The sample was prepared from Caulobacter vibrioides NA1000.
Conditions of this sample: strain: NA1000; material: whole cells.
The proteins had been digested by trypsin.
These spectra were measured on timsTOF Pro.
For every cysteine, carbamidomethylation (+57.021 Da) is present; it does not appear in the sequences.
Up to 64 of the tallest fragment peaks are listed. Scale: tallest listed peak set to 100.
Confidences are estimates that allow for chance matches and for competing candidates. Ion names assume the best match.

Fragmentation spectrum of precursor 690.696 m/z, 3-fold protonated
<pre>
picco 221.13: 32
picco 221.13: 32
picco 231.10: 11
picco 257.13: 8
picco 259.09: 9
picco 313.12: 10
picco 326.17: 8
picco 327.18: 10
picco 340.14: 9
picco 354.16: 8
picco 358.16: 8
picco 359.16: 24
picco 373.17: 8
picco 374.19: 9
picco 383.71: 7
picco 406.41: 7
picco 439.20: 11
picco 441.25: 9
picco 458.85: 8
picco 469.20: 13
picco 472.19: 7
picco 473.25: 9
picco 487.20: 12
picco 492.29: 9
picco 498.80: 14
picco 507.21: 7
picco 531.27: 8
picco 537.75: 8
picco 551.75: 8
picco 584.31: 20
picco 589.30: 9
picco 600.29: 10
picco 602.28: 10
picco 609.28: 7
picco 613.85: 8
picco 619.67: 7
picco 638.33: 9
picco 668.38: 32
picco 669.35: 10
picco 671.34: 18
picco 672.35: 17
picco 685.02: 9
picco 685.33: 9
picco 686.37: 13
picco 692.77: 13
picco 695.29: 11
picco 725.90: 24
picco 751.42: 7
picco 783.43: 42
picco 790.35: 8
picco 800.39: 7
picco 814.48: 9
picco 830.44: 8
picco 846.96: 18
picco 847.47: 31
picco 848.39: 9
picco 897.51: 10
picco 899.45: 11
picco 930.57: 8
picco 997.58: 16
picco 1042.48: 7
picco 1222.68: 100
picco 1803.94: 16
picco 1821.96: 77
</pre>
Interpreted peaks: a2 (221.13), DIP internal (326.17), y6-H2O 2+ (327.18), ELD internal (358.16), LSGD internal (373.17), y7-H2O 2+ (383.71), EELD internal (487.20), y9 2+ (498.80), b4 (507.21), y5 (584.31), b5-H2O (602.28), y12 2+ (668.38), y6 (671.34), precursor-NH3 3+ (685.02), y13 2+ (725.90), y15 2+ (846.96), y15 2+ 13C (847.47), b7 (848.39), y8 (897.51), y11 (1222.68), y16-H2O (1803.94), y16 (1821.96)
Top candidate: TFEELDIPEVLLSGDHKK (0.99)
Mods: none; Matched intensity: 51%; Backbone bonds with an ion: 10 of 17; Protein match: tRNA (guanine-N(1)-)-methyltransferase (trmD, Q9ABM9); Position in protein: 186-203; Species: Caulobacter vibrioides